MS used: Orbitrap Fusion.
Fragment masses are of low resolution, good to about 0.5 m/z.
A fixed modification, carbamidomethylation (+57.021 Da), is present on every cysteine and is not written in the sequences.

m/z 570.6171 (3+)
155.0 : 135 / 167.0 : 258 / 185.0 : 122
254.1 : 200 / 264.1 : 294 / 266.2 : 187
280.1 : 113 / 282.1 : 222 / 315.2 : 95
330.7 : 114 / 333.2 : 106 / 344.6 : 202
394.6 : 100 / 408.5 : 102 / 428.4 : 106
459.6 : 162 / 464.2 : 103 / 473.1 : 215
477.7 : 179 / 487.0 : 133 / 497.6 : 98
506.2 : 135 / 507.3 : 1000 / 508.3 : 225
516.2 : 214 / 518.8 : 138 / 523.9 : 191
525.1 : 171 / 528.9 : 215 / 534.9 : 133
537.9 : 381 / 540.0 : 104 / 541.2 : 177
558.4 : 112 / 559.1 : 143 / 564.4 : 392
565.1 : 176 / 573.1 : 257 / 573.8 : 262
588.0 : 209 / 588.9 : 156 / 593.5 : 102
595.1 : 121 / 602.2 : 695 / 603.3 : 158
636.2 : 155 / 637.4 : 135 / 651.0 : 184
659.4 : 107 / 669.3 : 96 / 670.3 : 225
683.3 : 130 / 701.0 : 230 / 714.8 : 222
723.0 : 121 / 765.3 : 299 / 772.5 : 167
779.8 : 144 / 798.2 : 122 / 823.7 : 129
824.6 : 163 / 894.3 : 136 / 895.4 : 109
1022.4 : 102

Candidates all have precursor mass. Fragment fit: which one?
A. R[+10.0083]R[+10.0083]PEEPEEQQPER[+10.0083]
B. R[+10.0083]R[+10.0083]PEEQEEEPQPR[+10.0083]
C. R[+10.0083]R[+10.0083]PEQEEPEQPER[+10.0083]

Final answer: B, R[+10.0083]R[+10.0083]PEEQEEEPQPR[+10.0083].

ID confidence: 0.99
Labelled peaks:
167.0 → y1-H2O or b2^2
185.0 → y1
282.1 → y2
315.2 → b2-H2O
333.2 → b2
473.1 → b7^2
507.3 → y4
508.3 → y4 iso1
537.9 → b8^2
541.2 → b4-H2O
564.4 → p-H2O^3
602.2 → b9^2
636.2 → y5
651.0 → b10^2
670.3 → b5-H2O
714.8 → b11^2
765.3 → y6
772.5 → y12^2
894.3 → y7
1022.4 → y8